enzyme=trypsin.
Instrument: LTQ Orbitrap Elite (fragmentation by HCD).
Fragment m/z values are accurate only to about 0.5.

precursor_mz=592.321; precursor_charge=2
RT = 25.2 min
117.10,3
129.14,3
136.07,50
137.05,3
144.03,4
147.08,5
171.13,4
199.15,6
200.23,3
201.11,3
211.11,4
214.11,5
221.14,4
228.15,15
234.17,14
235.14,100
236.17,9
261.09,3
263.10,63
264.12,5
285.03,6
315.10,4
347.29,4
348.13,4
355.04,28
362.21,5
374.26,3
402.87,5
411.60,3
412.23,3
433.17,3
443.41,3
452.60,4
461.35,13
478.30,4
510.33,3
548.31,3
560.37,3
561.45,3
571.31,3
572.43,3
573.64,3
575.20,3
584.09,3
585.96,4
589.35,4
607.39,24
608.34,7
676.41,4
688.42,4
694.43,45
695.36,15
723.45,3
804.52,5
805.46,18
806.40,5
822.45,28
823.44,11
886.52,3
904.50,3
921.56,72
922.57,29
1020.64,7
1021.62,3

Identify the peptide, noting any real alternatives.
YVVQSPYISK, 99%

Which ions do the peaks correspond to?
a2: 235.14
y8: 921.56
b2: 263.10
y6: 694.43
y8 isotope: 922.57
y7: 822.45
y5: 607.39
y7-NH3: 805.46
y6 isotope: 695.36
y2: 234.17
y8++: 461.35
y7 isotope: 823.44
y5 isotope: 608.34
y9: 1020.64
y7-H2O: 804.52
b3: 362.21
y7-NH3 isotope: 806.40
y1: 147.08
y3: 347.29
y6-H2O: 676.41
y5-H2O: 589.35
y8-NH3: 904.50
y1-H2O: 129.14
b5-NH3: 560.37
y9 isotope: 1021.62
y4: 510.33

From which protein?
D-glucuronyl C5-epimerase C-terminal domain-containing protein (Ccel_1929, B8I3D4, Ruminiclostridium cellulolyticum), residues 65 to 74.

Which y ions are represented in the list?
y1, y2, y3, y4, y5, y6, y7, y8 and y9.

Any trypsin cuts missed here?
No missed sites.

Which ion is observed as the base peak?
It is a2 at m/z 235.14: the first 2 residues (YV), charge 1+, minus CO.